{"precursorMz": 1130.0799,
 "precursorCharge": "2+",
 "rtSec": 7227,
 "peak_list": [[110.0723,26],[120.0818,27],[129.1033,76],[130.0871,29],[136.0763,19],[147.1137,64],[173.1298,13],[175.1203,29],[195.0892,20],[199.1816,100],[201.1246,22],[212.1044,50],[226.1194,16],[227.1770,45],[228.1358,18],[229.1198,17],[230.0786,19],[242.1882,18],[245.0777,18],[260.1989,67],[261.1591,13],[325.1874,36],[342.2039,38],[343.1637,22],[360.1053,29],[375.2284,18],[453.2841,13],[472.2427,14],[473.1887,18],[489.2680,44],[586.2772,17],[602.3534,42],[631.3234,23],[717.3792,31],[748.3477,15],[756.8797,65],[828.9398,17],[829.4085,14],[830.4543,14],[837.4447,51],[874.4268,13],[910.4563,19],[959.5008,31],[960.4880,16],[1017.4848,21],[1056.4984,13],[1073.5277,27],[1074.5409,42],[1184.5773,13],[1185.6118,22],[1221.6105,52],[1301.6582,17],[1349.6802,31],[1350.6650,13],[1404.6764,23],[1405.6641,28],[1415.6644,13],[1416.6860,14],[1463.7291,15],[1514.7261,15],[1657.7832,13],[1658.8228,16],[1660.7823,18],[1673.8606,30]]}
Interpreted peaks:
  120.08 F immonium
  129.10 y1-18
  130.09 y1-17
  147.11 y1
  199.18 a2
  201.12 int. ID-28
  212.10 int. PN
  227.18 b2
  228.14 int. NL
  229.12 int. ID
  230.08 int. ND
  242.19 y2-18
  245.08 int. DE
  260.20 y2
  325.19 int. PNL
  342.20 b3
  343.16 int. DIN
  360.11 int. DED
  375.23 y3
  453.28 int. PNLK
  472.24 y4-17
  473.19 int. IDED
  489.27 y4
  586.28 b5
  602.35 y5
  717.38 y6
  828.94 y14-17^2
  829.41 b14^2
  830.45 y7
  837.44 y14^2
  910.46 b8
  959.50 y8
  1073.53 y18^2
  1074.54 y9
  1185.61 b10
  1221.61 y10
  1349.68 y11
  1657.78 b14
  1673.86 y14
Proposed sequence: LIDEDPNLKFDEIDINDLK
Est. probability: 99%
PTMs: none | Chemical formula: C100H159N23O36 | Calculated mass: 2258.1318 Da | Cleavages seen: 15 of 18 | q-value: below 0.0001 | Protein: Protein-serine/threonine kinase (PDK2, A0A1D8PTU9) | Taxon: Candida albicans | Neutral mass: 2258.145 Da

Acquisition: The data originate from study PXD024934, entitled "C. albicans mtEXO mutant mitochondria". The sample originates from Candida albicans. Sample conditions: material: isolated mitochondria; extract: FASP trypsin digest. The digesting enzyme was trypsin. The measurements used LTQ Orbitrap Elite as the mass spectrometer and HCD for fragmentation.